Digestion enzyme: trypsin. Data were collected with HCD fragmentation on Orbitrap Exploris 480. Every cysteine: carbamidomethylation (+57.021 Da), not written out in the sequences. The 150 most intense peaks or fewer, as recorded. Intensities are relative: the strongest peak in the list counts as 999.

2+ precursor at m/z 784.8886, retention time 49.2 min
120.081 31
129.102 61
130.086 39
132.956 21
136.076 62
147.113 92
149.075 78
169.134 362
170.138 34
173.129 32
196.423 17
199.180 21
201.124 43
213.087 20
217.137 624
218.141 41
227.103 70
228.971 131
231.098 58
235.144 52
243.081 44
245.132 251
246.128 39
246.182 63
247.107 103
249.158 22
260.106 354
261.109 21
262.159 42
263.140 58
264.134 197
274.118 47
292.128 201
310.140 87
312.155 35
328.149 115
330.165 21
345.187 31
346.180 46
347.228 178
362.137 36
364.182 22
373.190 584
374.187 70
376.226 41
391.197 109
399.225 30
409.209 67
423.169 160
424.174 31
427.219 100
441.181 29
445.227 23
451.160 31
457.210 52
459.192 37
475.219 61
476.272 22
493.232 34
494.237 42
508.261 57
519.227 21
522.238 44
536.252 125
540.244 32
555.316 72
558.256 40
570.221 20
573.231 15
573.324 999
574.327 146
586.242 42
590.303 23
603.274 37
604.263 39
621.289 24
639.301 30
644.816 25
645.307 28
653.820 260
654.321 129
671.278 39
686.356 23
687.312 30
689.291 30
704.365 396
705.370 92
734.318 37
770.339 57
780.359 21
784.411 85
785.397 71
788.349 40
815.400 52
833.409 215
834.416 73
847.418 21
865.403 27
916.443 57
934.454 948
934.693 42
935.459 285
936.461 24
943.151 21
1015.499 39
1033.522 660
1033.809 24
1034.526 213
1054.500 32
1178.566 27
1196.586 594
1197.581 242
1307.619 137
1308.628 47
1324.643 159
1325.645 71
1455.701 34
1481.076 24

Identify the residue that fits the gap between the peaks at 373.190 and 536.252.
Gap of 163.062 observed, consistent with residue mass 163.063 for tyrosine (Y).

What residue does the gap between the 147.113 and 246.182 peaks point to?
The match is valine (V): gap 99.069, residue mass 99.068.

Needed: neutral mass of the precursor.
It is 1567.763 Da, since (m/z − 1.00728) × 2 gives that value.

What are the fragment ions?
  147.113 y_1
  246.182 y_2
  347.228 y_3
  476.272 y_4
  573.324 y_5
  704.365 y_6
  833.409 y_7
  934.454 y_8
  1033.522 y_9
  1196.586 y_10
  1324.643 y_11
  245.132 b_2
  373.190 b_3
  536.252 b_4
  129.102 y_1-H2O
  130.086 y_1-NH3
  555.316 y_5-H2O
  686.356 y_6-H2O
  815.400 y_7-H2O
  916.443 y_8-H2O
  508.261 y_9-H2O++
  1178.566 y_10-H2O
  1307.619 y_11-NH3
  653.820 y_11-H2O++
  519.227 b_4-NH3
  217.137 a_2
  173.129 int VT-CO
  201.124 int VT
  213.087 int TE-H2O
  227.103 int PE
  231.098 int TE
  235.144 int YV-CO
  260.106 int MQ
  263.140 int YV
  264.134 int QY-CO
  292.128 int QY
  310.140 int PET-H2O
  312.155 int VTE-H2O
  328.149 int PET
  330.165 int VTE
  362.137 int TEM
  391.197 int QYV
  423.169 int MQY
  427.219 int PETV
  459.192 int TEMP
  493.232 int YVTE
  522.238 int MQYV
  136.076 imm. Y
  218.141 a_2 13C
  261.109 int MQ 13C
  424.174 int MQY 13C
  574.327 y_5 13C
  654.321 y_11-H2O++ 13C
  705.370 y_6 13C
  834.416 y_7 13C
  935.459 y_8 13C
  936.461 y_8 13C2
  1034.526 y_9 13C
  1197.581 y_10 13C
  1308.628 y_11-NH3 13C
  1325.645 y_11 13C

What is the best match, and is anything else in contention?
IMQYVTEMPETVK 0.99

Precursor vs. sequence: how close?
Calculation gives m/z 784.8886, hence an error of 0.0 ppm.